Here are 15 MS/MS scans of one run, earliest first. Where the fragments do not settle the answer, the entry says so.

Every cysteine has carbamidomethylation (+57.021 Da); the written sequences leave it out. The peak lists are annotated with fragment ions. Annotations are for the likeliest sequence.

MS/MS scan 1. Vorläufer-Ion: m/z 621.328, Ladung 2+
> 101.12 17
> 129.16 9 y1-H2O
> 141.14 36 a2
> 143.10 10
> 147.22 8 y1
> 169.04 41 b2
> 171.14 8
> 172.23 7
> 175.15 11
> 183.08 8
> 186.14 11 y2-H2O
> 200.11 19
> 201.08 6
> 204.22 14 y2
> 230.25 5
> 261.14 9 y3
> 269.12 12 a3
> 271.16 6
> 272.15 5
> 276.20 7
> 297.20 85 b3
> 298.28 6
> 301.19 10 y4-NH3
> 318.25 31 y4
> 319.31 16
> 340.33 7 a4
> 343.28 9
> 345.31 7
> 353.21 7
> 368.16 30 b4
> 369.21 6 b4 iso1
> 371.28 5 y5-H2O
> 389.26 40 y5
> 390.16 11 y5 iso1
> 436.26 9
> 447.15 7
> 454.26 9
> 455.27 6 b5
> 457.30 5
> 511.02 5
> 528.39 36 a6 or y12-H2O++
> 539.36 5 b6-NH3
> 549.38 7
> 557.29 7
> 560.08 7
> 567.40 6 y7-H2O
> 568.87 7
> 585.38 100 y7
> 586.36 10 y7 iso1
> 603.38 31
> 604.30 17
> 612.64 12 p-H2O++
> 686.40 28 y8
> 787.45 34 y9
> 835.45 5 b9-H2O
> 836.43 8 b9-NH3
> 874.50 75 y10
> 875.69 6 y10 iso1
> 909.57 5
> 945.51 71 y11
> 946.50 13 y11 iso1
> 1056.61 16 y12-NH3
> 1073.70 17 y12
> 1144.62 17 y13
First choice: PAQASTTPVAGGGK 99%

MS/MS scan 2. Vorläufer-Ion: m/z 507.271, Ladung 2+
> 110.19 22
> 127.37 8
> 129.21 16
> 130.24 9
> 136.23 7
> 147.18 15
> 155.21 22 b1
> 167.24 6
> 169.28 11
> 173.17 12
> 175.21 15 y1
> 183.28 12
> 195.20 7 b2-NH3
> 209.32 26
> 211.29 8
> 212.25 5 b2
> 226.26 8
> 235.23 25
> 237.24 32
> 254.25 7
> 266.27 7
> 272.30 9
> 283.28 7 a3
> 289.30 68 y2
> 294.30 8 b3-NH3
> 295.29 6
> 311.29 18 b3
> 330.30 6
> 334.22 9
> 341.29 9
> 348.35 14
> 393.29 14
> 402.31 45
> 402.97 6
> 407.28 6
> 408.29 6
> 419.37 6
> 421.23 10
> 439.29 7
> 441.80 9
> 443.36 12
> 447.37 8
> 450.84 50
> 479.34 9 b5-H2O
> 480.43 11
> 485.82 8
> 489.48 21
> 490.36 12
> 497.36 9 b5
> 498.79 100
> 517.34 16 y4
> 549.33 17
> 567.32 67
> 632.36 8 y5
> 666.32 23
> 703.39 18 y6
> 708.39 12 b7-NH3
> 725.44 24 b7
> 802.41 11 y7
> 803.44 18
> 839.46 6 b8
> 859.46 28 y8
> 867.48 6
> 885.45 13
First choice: (+26.02)-KGVADLDNR 45%

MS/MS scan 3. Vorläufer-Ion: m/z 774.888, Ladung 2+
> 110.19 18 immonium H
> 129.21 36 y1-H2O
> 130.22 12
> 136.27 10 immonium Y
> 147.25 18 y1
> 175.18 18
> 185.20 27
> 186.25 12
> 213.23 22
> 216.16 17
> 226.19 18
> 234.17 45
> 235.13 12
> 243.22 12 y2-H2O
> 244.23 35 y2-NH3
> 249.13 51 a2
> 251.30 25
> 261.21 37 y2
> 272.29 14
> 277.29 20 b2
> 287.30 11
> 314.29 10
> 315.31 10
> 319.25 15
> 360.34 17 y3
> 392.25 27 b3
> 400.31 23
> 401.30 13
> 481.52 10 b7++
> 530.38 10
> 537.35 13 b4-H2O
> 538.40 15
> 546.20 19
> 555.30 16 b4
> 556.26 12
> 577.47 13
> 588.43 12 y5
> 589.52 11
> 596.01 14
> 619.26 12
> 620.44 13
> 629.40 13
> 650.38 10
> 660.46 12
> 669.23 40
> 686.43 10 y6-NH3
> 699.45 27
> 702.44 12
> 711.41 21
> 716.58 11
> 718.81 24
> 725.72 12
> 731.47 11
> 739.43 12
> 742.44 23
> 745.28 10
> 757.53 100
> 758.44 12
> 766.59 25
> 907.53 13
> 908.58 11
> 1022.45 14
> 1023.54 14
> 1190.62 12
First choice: (+26.02)-LHDYYKDEVVNK 85%

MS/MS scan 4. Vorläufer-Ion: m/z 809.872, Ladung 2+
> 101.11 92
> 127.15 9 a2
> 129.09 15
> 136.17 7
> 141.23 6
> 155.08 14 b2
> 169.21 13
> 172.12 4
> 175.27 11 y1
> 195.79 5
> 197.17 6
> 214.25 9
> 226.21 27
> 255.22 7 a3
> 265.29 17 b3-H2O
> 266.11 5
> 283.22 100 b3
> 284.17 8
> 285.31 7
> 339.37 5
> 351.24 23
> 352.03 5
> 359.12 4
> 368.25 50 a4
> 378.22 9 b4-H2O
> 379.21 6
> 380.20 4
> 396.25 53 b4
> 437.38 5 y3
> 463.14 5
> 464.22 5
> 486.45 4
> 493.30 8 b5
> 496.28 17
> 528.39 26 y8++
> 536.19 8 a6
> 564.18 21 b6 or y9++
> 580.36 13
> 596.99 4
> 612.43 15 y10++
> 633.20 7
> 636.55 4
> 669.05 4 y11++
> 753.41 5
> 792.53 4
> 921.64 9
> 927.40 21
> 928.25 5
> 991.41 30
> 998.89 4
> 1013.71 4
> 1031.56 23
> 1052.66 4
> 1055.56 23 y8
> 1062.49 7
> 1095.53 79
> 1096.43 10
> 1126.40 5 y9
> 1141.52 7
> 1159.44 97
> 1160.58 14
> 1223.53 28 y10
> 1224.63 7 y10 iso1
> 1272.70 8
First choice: GPQLPAPNM(+31.99)LMM(+15.99)DR 60%; or GPQLPAPNMLM(+31.99)M(+15.99)DR 15%; or GPQLPAPNM(+31.99)LM(+15.99)MDR 10%

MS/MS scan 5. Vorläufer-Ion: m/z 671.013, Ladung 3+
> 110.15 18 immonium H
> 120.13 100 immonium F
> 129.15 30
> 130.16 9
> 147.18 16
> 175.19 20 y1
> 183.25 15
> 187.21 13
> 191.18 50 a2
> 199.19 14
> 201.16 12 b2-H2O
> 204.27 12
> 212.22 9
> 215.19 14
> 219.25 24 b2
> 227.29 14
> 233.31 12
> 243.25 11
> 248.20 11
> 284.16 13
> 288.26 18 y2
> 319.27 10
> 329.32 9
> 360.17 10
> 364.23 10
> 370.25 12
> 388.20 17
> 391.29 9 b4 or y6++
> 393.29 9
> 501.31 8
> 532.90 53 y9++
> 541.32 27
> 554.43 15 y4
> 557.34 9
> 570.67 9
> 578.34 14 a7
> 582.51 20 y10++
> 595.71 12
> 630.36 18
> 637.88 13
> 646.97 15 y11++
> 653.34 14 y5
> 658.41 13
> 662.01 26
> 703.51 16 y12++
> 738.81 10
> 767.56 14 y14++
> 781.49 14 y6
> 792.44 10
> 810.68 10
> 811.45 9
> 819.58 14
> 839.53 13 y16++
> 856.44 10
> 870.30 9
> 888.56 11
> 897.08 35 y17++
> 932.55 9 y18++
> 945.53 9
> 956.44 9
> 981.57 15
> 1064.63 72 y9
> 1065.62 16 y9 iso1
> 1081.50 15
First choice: FAN(+0.98)GSGAIEVPADKVHELR 90%

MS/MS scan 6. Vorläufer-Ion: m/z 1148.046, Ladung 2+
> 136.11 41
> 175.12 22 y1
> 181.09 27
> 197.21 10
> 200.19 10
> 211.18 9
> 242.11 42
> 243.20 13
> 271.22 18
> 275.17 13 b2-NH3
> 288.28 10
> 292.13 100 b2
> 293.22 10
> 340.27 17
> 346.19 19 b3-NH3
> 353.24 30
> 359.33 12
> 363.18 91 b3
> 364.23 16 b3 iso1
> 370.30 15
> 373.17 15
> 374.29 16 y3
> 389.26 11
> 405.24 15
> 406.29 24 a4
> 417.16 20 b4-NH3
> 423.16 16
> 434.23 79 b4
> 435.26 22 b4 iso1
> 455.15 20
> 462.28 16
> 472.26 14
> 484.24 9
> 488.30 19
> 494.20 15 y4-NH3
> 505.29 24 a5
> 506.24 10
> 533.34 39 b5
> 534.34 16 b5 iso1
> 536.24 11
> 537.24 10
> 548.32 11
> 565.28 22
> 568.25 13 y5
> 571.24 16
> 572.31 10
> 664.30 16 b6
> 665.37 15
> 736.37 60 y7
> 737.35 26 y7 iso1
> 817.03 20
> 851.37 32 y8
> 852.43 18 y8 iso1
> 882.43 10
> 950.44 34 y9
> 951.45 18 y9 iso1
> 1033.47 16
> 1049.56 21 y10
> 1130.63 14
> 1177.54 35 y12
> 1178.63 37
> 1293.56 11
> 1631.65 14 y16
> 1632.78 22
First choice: YQAAVMPLEDGAVVDAN(-17.03)GHAQR 70%

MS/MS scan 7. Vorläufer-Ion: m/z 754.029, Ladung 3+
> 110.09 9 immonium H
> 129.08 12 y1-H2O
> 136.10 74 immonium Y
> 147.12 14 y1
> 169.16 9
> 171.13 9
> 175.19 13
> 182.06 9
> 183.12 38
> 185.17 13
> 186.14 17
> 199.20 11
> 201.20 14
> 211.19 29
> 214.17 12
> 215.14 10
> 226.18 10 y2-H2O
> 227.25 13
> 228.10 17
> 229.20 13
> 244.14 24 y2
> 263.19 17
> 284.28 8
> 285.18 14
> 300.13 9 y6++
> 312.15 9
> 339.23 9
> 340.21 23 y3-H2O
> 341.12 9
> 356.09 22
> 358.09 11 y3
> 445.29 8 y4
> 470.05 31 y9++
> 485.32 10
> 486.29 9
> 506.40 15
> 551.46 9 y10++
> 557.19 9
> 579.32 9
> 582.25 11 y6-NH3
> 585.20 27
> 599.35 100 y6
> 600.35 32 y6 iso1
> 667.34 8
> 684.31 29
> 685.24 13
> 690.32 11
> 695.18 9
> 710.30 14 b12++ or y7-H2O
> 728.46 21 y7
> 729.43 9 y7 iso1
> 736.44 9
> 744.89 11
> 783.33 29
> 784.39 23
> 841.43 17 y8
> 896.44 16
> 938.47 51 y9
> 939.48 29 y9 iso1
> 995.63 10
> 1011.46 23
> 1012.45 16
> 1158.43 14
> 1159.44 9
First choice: (+43.01)-GQYGHVVIDM(+15.99)YPLEPGSNPK 35%

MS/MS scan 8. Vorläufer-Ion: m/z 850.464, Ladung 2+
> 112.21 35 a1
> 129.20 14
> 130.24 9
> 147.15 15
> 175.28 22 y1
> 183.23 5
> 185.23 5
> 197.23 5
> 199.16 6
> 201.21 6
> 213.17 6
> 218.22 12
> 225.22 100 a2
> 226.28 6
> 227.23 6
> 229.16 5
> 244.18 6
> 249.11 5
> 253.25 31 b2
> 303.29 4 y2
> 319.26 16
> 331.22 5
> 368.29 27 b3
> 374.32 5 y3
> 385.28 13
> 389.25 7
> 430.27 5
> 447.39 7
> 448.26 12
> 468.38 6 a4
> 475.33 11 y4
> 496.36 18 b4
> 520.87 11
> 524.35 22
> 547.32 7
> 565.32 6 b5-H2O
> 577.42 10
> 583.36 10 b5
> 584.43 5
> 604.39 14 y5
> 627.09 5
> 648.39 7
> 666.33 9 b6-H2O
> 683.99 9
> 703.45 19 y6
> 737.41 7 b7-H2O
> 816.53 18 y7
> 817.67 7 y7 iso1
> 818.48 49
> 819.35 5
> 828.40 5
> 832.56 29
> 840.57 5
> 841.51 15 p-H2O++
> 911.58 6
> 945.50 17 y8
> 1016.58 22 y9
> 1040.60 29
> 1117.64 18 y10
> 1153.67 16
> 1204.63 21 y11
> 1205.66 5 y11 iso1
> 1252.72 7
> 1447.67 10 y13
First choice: (+26.02)-LIDQSTAEIVETAKR 85%

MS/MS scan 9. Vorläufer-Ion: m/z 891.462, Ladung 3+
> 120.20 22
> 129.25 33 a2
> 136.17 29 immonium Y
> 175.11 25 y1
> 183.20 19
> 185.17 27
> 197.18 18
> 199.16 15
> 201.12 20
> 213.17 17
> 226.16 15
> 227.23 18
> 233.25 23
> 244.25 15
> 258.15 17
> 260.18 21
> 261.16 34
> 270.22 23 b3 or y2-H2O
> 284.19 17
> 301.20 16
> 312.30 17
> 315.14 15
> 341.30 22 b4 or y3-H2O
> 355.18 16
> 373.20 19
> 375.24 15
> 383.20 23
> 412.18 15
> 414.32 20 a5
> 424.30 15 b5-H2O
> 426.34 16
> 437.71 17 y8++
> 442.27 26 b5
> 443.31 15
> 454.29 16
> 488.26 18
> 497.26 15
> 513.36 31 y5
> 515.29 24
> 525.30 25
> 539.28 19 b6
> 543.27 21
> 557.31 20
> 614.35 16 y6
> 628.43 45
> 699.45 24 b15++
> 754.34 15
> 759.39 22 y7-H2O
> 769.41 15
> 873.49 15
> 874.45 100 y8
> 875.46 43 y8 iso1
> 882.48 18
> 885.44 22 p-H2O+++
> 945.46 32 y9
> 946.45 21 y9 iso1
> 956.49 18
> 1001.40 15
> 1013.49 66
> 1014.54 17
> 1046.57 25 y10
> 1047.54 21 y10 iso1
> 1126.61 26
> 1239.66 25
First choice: GVIATPGGVTNLDAMDITAPYTPGALR selected as M+1 85%

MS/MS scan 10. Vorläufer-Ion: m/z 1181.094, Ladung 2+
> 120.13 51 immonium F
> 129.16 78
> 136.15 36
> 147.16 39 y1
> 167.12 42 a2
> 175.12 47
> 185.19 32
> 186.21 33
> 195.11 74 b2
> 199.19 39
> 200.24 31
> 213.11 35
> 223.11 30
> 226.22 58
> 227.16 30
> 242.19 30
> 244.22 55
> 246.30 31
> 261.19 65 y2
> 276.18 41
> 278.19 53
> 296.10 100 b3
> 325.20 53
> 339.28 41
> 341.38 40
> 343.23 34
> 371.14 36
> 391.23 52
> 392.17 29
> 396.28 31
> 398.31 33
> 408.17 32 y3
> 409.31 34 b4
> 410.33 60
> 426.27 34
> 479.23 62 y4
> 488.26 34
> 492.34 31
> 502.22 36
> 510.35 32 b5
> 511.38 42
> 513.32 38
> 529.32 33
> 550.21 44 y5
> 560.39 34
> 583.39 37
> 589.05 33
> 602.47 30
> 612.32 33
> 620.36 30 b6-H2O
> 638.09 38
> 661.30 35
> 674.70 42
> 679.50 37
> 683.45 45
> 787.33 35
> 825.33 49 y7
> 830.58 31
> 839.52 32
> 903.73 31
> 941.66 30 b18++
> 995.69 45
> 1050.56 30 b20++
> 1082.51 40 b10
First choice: GHTLTQSQNDALVAVFQAAFNK selected as M+1 35%; or GHTLTQSQN(+0.98)DALVAVFQAAFNK 20%; or GHTLTQSQ(+0.98)NDALVAVFQAAFNK 15%

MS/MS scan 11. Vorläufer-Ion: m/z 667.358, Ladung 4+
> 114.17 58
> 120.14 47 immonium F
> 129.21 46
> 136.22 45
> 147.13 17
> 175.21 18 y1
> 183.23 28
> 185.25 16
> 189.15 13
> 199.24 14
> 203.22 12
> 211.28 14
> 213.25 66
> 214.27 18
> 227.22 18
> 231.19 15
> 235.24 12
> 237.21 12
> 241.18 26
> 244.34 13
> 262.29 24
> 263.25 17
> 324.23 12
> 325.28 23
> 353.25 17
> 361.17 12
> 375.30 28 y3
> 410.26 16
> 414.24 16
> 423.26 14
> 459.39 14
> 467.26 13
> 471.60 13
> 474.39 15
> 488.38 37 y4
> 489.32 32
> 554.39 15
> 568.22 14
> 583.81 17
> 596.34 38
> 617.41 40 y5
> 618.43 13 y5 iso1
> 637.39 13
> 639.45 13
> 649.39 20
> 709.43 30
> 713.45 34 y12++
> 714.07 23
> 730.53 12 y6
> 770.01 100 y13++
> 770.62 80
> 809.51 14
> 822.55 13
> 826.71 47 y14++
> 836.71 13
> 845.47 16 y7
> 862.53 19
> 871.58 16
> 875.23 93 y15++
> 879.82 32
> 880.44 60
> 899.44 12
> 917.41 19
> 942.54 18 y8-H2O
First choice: (+43.01)-EEKPEFDPILLRPVDDLELTVR 25%; or EEK(+43.01)PEFDPILLRPVDDLELTVR 10%

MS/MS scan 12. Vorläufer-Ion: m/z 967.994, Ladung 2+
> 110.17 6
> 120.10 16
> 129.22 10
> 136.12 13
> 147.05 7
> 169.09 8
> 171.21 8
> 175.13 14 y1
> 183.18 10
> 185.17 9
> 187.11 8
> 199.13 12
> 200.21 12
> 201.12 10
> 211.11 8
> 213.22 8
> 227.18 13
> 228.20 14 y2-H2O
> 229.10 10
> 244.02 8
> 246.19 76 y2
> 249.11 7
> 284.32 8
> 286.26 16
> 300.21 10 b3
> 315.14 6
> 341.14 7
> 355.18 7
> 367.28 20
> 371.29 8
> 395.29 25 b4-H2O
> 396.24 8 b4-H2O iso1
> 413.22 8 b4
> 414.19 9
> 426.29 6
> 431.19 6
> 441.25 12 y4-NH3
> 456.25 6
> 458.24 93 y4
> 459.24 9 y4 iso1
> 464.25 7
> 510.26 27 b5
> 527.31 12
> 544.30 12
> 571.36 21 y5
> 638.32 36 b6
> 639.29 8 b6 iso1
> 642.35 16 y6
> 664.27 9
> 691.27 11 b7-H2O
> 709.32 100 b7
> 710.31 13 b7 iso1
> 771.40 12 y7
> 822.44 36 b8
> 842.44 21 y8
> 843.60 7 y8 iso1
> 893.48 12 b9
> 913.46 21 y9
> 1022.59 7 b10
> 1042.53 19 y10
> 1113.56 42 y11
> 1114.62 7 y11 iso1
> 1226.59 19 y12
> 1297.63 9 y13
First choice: ELGLD(-18.01)QAIAEAAEAIPDAR 85%

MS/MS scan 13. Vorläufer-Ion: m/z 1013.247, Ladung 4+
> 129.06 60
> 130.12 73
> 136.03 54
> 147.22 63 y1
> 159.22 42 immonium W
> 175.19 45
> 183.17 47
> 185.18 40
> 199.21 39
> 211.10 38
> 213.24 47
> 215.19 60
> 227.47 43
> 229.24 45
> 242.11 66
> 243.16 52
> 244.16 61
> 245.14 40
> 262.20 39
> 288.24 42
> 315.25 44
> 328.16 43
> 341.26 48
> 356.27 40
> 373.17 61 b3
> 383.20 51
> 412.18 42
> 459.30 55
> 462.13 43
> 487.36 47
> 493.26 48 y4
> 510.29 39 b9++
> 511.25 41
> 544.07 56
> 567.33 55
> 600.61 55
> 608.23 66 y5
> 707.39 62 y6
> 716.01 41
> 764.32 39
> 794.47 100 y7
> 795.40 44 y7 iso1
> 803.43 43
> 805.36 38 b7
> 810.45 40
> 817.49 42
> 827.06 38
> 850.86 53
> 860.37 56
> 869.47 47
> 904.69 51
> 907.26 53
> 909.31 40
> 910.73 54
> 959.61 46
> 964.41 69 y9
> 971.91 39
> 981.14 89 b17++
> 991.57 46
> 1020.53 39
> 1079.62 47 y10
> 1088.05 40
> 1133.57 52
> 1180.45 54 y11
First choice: TRDPSTM(+15.99)VDLLQEDTLEPLGNWELVTDGLSVDQFAK selected as M+1 85%

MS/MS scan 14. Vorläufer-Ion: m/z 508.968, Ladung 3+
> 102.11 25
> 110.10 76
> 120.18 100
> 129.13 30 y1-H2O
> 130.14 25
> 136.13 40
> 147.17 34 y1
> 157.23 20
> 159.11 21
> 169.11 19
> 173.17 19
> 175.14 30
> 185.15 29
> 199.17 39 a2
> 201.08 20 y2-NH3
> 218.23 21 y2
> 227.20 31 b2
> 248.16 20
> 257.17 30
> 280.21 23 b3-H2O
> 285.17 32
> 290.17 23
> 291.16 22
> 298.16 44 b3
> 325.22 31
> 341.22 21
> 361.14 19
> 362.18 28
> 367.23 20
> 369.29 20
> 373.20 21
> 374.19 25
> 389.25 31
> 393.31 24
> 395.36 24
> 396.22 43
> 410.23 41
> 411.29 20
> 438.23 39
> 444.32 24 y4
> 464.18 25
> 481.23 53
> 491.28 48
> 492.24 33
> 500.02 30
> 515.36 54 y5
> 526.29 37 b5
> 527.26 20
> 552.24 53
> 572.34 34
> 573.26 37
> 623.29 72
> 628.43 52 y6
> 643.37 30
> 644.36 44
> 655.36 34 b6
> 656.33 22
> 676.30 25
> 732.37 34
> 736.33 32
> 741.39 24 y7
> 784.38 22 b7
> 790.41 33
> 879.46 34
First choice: (+26.02)-ISALDEELLALLAK 85%

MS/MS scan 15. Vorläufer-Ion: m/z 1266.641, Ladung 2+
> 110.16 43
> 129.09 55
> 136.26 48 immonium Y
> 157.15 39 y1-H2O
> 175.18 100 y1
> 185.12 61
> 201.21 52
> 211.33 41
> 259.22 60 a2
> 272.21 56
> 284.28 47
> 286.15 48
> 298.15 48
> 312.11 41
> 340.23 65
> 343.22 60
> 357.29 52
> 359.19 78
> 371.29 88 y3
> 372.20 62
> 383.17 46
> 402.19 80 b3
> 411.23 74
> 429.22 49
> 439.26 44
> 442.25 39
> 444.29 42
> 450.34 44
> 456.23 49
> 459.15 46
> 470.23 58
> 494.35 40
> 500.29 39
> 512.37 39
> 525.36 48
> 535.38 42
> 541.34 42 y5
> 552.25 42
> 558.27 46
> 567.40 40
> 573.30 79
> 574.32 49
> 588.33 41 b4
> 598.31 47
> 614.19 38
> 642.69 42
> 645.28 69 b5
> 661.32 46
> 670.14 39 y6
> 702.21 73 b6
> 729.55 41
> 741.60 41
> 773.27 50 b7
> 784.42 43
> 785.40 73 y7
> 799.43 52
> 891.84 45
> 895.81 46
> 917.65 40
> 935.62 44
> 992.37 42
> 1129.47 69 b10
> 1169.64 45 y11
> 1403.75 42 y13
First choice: (+26.02)-LFDWGGAENLAYATLVDEGIPVR 90%

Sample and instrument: Source organism: Salmonella phage SPN3US. Experimental condition: material: cells; medium: M9CA medium with glucose. Digestion protease: trypsin. Acquired on Orbitrap Fusion Lumos. Fragments were measured at unit resolution, so match them within 0.5 m/z.